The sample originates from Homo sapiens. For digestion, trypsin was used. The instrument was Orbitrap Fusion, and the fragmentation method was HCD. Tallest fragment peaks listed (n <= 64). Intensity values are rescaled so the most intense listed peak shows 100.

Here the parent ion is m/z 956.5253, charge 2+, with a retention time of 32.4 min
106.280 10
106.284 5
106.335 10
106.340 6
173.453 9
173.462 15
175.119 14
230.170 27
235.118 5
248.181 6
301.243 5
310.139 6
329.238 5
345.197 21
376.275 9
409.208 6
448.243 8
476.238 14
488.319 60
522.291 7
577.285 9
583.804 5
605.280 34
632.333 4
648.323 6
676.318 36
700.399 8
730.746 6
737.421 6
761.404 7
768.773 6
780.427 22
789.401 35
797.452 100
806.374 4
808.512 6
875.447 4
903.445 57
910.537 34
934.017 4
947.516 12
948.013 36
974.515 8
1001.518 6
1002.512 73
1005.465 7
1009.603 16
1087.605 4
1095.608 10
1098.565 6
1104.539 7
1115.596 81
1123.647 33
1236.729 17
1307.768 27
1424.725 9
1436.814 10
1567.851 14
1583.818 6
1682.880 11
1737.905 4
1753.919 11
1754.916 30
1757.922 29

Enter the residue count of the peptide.
Residue count: 15.

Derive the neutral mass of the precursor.
1911.036 Da, the result of (m/z minus 1.00728) times 2.

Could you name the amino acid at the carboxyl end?
It is arginine (R).

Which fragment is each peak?
175.119 is y1, 488.319 is y4, 700.399 is y6, 797.452 is y7, 910.537 is y8, 1009.603 is y9, 1123.647 is y10, 1236.729 is y11, 1307.768 is y12, 1436.814 is y13, 1567.851 is y14, 345.197 is b1, 476.238 is b2, 605.280 is b3, 676.318 is b4, 789.401 is b5, 903.445 is b6, 1002.512 is b7, 1115.596 is b8, 1424.725 is b11, 780.427 is y7-NH3, 1098.565 is b8-NH3, 448.243 is a2, 577.285 is a3, 648.323 is a4, 761.404 is a5, 875.447 is a6, 974.515 is a7, 1087.605 is a8, 947.516 is precursor-H2O^2, 948.013 is precursor-NH3^2, 310.139 is PPD internal, 409.208 is PPDV internal, 522.291 is PPDVL internal, 230.170 is intact tag

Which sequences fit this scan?
1. (tmt)-DMEALNVLPPDVLTR - very high